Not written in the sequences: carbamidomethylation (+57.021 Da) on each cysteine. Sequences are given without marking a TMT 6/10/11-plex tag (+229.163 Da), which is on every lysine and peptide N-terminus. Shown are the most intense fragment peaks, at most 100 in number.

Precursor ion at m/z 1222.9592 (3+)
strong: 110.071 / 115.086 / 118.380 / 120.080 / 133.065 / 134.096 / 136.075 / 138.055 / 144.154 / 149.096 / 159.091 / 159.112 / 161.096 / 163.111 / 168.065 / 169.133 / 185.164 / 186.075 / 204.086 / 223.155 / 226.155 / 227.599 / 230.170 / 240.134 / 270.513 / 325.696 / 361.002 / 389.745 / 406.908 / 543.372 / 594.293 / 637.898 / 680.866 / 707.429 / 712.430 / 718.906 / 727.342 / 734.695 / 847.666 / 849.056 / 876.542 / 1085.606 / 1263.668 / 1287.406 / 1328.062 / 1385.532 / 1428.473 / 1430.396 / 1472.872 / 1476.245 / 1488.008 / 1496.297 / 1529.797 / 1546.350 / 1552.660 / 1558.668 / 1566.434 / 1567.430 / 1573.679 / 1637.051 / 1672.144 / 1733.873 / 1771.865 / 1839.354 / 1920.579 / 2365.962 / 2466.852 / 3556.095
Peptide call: VTLVAEENPFSMGMLLSEECFILDHGAAK
Certainty: low, 60%
Measured neutral mass: 3665.856 Da
Annotated peaks:
m/z 712.430: y5
m/z 680.866: y10++
m/z 543.372: b3
m/z 1085.606: b8
m/z 1529.797: b12-H2O
m/z 110.071: imm(H)
m/z 120.080: imm(F)
m/z 230.170: intact tag

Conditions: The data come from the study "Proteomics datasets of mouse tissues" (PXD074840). Sample organism: Mus musculus. Sample conditions: strain: C57BL/6N; sex: male and female mixed in TMT set. Protease for the digest: trypsin. Measured on Orbitrap Exploris 240 (HCD).